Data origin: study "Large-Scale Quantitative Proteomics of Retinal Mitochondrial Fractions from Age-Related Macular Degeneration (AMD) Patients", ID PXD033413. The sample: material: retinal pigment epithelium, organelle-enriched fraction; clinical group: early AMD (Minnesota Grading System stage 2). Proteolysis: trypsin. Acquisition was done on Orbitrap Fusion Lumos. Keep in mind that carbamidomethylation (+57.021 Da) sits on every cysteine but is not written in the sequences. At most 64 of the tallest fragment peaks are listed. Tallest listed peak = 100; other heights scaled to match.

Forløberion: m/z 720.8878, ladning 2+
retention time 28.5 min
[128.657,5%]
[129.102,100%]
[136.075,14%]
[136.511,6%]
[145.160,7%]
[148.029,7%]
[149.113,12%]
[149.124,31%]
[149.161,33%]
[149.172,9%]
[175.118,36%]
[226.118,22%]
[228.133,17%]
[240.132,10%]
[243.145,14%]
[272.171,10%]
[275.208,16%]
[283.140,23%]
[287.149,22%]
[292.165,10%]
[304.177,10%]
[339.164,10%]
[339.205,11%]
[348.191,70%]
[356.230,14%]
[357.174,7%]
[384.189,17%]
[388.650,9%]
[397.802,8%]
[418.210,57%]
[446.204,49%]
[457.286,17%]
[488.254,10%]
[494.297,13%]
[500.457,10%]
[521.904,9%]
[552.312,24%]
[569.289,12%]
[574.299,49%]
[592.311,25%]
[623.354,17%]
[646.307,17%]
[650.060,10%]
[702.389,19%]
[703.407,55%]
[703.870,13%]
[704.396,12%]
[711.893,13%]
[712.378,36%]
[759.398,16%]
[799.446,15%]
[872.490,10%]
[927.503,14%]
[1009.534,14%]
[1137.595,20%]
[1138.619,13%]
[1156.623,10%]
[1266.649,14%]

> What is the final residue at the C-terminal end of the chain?
Arginine, i.e. R.

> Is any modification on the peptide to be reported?
None.

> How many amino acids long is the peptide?
Residue count: 12.

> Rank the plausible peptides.
FRQHLLGTSPER
Certainty: 0.99
Lower-ranked matches: -

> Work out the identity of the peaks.
175.12: y1 | 712.38: precursor-NH3 2+ | 287.15: b2-NH3 | 1137.60: b10 | 384.19: y3-NH3 | 646.31: y6 | 759.40: y7 | 1009.53: y9 | 1266.65: b11 | 711.89: precursor-H2O 2+ | 569.29: b4 | 304.18: b2 | 872.49: y8 | 488.25: y4

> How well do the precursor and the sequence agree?
m/z calculated: 720.8889. Resulting error: -1.6 ppm.

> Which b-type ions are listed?
b2, b4, b10 and b11.

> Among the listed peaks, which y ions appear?
y1, y4, y6, y7, y8 and y9.

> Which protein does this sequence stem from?
Protein THEM6 (THEM6, Q8WUY1), residues 151 to 162.